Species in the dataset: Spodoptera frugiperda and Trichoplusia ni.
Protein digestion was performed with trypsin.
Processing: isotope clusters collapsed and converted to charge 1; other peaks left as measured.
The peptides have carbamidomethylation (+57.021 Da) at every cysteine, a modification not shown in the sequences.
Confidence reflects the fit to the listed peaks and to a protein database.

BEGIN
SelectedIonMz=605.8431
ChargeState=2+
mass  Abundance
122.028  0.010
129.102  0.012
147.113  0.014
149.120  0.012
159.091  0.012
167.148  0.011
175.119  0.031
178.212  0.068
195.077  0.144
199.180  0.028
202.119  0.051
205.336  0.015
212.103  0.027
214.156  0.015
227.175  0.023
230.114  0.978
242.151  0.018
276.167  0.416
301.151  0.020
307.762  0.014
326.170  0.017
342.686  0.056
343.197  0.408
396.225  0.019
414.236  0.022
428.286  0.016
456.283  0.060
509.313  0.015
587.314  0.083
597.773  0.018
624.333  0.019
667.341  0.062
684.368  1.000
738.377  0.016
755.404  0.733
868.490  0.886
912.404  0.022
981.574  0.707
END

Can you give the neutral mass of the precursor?
Neutral mass: 1209.672 Da; formula: (m/z − 1.00728) × 2.

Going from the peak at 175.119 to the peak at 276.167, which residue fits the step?
The step is 101.048; threonine (T) has residue mass 101.048 and matches it.

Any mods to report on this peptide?
No modification to report.

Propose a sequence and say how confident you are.
TQIIAPPVDTR - secure, 99%

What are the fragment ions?
684.368 y_6 | 230.114 b_2 | 868.490 y_8 | 755.404 y_7 | 981.574 y_9 | 276.167 y_2 | 343.197 b_3 | 587.314 y_5 | 667.341 y_6-NH3 | 456.283 b_4 | 342.686 y_6^2+ | 202.119 a_2 | 175.119 y_1 | 199.180 internal II-CO | 212.103 b_2-H2O | 227.175 internal II | 242.151 internal QI | 326.170 b_3-NH3 | 738.377 y_7-NH3 | 428.286 a_4 | 214.156 internal QI-CO | 509.313 b_5-H2O

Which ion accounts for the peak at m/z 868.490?
The ion observed at m/z 868.490 is y_8. It represents the last 8 residues (IAPPVDTR), charge 1+.

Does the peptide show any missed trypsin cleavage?
No missed cleavages.

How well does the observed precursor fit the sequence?
We calculate m/z 605.8431, so the error is -0.1 ppm.